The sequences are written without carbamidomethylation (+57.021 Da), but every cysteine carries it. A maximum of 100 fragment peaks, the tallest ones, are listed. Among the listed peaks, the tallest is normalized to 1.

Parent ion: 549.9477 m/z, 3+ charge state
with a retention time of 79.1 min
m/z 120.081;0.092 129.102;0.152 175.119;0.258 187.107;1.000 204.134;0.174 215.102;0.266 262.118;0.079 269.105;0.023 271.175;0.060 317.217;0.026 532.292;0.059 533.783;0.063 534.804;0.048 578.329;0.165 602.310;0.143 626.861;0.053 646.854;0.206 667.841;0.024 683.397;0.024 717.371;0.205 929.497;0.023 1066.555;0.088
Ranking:
* DVVMHHLDNQAALGK - very high
Modifications: none
Elemental formula: C70H114N22O22S
Monoisotopic mass: 1646.8199 Da
Intensity explained: 68%
Bonds covered: 7 of 14
Protein: cysteine synthase (PP_1113, Q88NU1)
Position in protein: 109-123
Protein's organism: Pseudomonas putida
Fragment assignments:
129.102	y1-18
187.107	a2
204.134	y2
215.102	b2
269.105	int MH
317.217	y3
533.783	y10^2+
602.310	y11^2+
667.841	y12^2+
717.371	y13^2+
929.497	y9
1066.555	y10

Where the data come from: Species of origin: Pseudomonas putida KT2440. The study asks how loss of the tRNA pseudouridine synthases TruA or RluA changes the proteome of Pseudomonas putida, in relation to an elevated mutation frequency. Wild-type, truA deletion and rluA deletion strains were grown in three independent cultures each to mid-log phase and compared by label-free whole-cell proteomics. Sample conditions: strain: PaW85 (KT2440 isogenic); material: whole cells; genotype: rluA deletion; medium: M9 glucose + casamino acids; time: mid-log phase. The digestion used trypsin. Data acquired on LTQ Orbitrap XL.